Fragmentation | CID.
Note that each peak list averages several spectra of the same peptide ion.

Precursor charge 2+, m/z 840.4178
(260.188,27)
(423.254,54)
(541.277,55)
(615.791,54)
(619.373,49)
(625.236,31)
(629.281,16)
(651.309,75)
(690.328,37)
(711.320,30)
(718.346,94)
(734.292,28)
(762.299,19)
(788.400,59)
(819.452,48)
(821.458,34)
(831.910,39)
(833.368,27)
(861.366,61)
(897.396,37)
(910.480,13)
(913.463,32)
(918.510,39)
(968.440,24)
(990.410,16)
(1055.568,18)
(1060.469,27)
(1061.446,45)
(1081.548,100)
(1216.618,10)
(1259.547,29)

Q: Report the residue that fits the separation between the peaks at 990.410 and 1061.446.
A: It works out to 71.036, which fits alanine (A) (residue mass 71.037).

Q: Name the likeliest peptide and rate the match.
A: LMGYC(+57.02)HVEAPVYLK, secure, 99%

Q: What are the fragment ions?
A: 260.188 [y2] | 423.254 [y3] | 619.373 [y5] | 625.236 [b5] | 629.281 [b11²⁺] | 718.346 [y12²⁺] | 734.292 [a6] | 762.299 [b6] | 819.452 [y7] | 831.910 [p-NH3²⁺] | 833.368 [a7] | 861.366 [b7] | 918.510 [y8] | 990.410 [b8] | 1055.568 [y9] | 1061.446 [b9]

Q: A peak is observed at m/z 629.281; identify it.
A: The ion at m/z 629.281 is b11²⁺, corresponding to the first 11 residues (LMGYCHVEAPV), charge 2+.

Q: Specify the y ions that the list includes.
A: y2, y3, y5, y7, y8, y9 and y12.

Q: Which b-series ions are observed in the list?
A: b5, b6, b7, b8, b9 and b11.